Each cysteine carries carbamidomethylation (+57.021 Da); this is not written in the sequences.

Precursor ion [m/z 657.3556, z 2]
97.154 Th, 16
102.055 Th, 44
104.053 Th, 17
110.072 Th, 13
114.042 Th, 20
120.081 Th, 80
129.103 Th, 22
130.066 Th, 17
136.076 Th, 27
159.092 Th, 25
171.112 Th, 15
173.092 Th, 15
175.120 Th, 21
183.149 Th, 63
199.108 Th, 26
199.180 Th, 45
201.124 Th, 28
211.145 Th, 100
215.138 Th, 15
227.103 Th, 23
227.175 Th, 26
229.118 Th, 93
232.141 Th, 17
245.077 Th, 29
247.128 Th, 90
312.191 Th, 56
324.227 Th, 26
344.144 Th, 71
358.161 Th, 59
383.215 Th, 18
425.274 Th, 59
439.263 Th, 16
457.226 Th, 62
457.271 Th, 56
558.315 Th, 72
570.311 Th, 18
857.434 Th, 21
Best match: IDEVIWTPLID - 99%
Chemical formula: C62H96N12O19 | Error: +3.9 ppm | Matched intensity: 56% | Backbone bonds with an ion: 7 of 10 | From protein: Lysine--tRNA ligase (Pden_1654, A1B2K7) | Species: Paracoccus denitrificans | Order taken from the database: I1-D2, P8-L9, I10-D11
Peak labels:
97.154 Th, 16 (unassigned)
102.055 Th, 44 (immonium E)
104.053 Th, 17 (unassigned)
110.072 Th, 13 (unassigned)
114.042 Th, 20 (unassigned)
120.081 Th, 80 (unassigned)
129.103 Th, 22 (unassigned)
130.066 Th, 17 (unassigned)
136.076 Th, 27 (unassigned)
159.092 Th, 25 (immonium W)
171.112 Th, 15 (unassigned)
173.092 Th, 15 (unassigned)
175.120 Th, 21 (unassigned)
183.149 Th, 63 (unassigned)
199.108 Th, 26 (unassigned)
199.180 Th, 45 (unassigned)
201.124 Th, 28 (a2)
211.145 Th, 100 (unassigned)
215.138 Th, 15 (unassigned)
227.103 Th, 23 (unassigned)
227.175 Th, 26 (unassigned)
229.118 Th, 93 (b2)
232.141 Th, 17 (unassigned)
245.077 Th, 29 (unassigned)
247.128 Th, 90 (y2)
312.191 Th, 56 (int. TPL)
324.227 Th, 26 (int. PLI)
344.144 Th, 71 (int. DEV)
358.161 Th, 59 (b3)
383.215 Th, 18 (unassigned)
425.274 Th, 59 (int. TPLI)
439.263 Th, 16 (y4-H2O)
457.226 Th, 62 (b4)
457.271 Th, 56 (y4)
558.315 Th, 72 (y5)
570.311 Th, 18 (b5)
857.434 Th, 21 (b7)

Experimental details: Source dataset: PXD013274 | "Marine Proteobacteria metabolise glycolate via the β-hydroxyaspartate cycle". Species of origin: Paracoccus denitrificans PD1222. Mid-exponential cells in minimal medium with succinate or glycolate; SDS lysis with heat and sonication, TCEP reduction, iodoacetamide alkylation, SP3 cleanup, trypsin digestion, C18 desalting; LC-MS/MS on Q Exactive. Conditions of this sample: strain: PD1222; material: cells; time: mid-exponential phase; extract: SDS lysate, tryptic peptides (SP3). The proteins were cleaved with trypsin. MS instrument: Q Exactive.